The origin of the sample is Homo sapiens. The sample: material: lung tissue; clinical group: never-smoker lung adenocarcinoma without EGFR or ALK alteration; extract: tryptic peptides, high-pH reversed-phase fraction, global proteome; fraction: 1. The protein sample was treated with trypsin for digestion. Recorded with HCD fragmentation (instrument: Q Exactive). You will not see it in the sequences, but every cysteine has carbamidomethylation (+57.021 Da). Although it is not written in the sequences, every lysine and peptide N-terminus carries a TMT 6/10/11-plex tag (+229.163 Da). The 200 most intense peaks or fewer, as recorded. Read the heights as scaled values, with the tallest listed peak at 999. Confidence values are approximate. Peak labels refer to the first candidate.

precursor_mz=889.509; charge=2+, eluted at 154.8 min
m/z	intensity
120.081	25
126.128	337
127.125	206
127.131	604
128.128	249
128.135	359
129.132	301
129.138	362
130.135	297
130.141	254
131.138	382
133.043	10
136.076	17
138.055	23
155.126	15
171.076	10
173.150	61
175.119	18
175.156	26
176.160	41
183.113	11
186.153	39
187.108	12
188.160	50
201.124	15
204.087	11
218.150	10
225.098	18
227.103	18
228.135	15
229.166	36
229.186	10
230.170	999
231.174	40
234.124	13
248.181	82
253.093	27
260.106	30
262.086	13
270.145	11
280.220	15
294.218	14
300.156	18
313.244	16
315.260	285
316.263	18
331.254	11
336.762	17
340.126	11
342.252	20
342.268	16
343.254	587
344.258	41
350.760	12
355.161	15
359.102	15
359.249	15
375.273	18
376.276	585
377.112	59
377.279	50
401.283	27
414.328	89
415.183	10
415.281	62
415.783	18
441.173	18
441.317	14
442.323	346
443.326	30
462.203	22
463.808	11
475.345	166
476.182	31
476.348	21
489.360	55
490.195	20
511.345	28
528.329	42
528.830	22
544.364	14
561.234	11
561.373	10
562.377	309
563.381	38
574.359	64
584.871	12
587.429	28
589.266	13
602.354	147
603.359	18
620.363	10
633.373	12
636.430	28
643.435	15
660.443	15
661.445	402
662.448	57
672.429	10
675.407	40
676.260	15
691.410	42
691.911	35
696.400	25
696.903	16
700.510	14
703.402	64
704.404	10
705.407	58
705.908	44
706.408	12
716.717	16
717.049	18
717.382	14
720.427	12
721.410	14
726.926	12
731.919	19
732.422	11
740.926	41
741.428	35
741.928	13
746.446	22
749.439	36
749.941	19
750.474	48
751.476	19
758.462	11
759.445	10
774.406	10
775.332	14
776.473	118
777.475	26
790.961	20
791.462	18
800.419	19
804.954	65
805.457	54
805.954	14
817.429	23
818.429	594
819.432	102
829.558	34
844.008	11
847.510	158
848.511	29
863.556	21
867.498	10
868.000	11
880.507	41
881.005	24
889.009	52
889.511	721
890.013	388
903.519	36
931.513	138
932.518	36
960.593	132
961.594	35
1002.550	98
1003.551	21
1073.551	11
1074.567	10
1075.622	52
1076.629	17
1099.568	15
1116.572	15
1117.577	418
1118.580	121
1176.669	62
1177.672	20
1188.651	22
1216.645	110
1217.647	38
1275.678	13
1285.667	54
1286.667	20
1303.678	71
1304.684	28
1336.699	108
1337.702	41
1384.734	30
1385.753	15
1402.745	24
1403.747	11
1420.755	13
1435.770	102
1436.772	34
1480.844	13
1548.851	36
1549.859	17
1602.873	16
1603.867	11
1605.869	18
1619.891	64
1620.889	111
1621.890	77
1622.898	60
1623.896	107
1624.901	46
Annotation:
376.276 y1
475.345 y2
562.377 y3
661.445 y4
776.473 y5
847.510 y6
960.593 y7
1075.622 y8
1176.669 y9
1336.699 y10
1435.770 y11
343.254 b1
442.323 b2
602.354 b3
703.402 b4
818.429 b5
931.513 b6
1002.550 b7
1117.577 b8
1216.645 b9
1303.678 b10
1402.745 b11
359.249 y1-NH3
544.364 y3-H2O
643.435 y4-H2O
758.462 y5-H2O
759.445 y5-NH3
800.419 b5-H2O
1099.568 b8-H2O
1285.667 b10-H2O
1384.734 b11-H2O
315.260 a1
414.328 a2
574.359 a3
675.407 a4
903.519 a6
1188.651 a9
1275.678 a10
880.507 prec-H2O²⁺
889.511 prec²⁺
187.108 internal-VS
260.106 internal-VC
262.086 internal-CT
300.156 internal-DIA
359.102 internal-CTD-H2O
377.112 internal-CTD
415.183 internal-DIAD
476.182 internal-VCTD
490.195 internal-CTDI
133.043 C(cam) immonium
230.170 intact tag
126.128 tag reporter
127.125 tag reporter
127.131 tag reporter
128.128 tag reporter
128.135 tag reporter
129.132 tag reporter
129.138 tag reporter
130.135 tag reporter
130.141 tag reporter
131.138 tag reporter
231.174 intact tag isotope
316.263 a1 isotope
344.258 b1 isotope
377.279 y1 isotope
443.326 b2 isotope
476.348 y2 isotope
563.381 y3 isotope
603.359 b3 isotope
662.448 y4 isotope
704.404 b4 isotope
777.475 y5 isotope
819.432 b5 isotope
848.511 y6 isotope
881.005 prec-H2O²⁺ isotope
890.013 prec²⁺ isotope
932.518 b6 isotope
961.594 y7 isotope
1003.551 b7 isotope
1076.629 y8 isotope
1118.580 b8 isotope
1177.672 y9 isotope
1217.647 b9 isotope
1286.667 b10-H2O isotope
1304.684 b10 isotope
1337.702 y10 isotope
1403.747 b11 isotope
1436.772 y11 isotope
Best match: LVCTDIADVSVK - confident
Formula: C72[13C]8H138N16[15N]2O24S | Calculated monoisotopic mass: 1777.0061 Da | Matched intensity: 81% | Cleavages seen: 11 of 11 | Source protein: mRNA cap guanine-N(7) methyltransferase (RNMT, O43148) | Residues: 223-234 | Taxon: Homo sapiens | Residues whose order the peaks leave open: none